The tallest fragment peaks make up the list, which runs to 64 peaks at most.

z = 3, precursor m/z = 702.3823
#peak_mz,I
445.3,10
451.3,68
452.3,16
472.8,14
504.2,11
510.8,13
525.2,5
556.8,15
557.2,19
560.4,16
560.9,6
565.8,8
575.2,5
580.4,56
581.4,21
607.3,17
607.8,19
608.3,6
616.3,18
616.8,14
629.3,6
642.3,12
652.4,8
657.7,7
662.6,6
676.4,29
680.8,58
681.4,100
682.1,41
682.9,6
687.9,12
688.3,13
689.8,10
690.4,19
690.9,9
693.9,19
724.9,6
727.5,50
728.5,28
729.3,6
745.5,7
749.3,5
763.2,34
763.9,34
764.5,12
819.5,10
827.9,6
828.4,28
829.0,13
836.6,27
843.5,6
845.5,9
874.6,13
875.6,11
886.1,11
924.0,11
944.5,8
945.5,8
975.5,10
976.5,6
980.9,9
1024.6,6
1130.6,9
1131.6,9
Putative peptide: (+304.21)-QAPNQTWTFFEK(+304.21)
How sure: 99%
Other contenders: n/a
Modifications: a TMTpro tag on the N-terminus and a TMTpro tag on K12
Molecular formula: C86[13C]14H147N19[15N]4O26
Calculated mass: 2104.1239 Da
Matched intensity: 38%
Cleavages seen: 8 of 11
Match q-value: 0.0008
From protein: Uncharacterized protein (KY5_5610, A0A291QGE9)
Residues: 128-139
Neutral mass: 2104.125 Da
Termini: one end was not made by the enzyme
Peak identities:
* 451.3 = y1
* 452.3 = y1 iso1
* 472.8 = b6++
* 504.2 = b2
* 565.8 = b7++
* 580.4 = y2
* 616.3 = b8++
* 680.8 = b9-H2O++
* 689.8 = b9++
* 727.5 = y3
* 728.5 = y3 iso1
* 763.2 = b10++
* 843.5 = b5
* 874.6 = y4
* 944.5 = b6
* 975.5 = y5
* 976.5 = y5 iso1
* 1130.6 = b7

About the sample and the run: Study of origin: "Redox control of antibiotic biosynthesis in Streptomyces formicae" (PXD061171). The specimen is from Streptomyces formicae. The sample: material: whole-cell biomass; medium: SFM agar; time: 5 days growth. Digestion enzyme: trypsin. Mass spectrometer Orbitrap Eclipse, fragmentation CID. Fragment masses are of low resolution, good to about 0.5 m/z.